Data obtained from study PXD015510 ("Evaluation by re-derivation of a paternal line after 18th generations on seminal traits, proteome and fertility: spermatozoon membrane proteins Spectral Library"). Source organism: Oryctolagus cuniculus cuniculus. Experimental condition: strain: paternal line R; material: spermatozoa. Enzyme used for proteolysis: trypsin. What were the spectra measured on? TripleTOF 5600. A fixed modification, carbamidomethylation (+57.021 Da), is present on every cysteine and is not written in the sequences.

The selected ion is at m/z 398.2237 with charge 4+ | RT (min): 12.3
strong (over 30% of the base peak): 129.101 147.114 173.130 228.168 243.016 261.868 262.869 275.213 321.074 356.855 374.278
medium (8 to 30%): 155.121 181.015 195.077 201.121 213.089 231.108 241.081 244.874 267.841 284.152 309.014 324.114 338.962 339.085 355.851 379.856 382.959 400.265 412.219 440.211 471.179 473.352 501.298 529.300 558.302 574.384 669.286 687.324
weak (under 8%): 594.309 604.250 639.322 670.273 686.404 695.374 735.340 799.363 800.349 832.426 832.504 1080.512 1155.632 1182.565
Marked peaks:
ion	m/z
y_1-H2O	129.101
y_1	147.114
a_2	173.130
b_2	201.121
y_2	275.213
y_3	374.278
y_4	473.352
b_5	529.300
y_5	574.384
y_6-NH3	686.404
y_12++	695.374
Sequence: TVKAETQEETVVKK (near certain)
Modifications: none | Elemental formula: C68H120N18O25 | Theoretical neutral mass: 1588.8672 Da | Share of listed intensity explained: 32% | Organism: Oryctolagus cuniculus | Observed mass: 1588.866 Da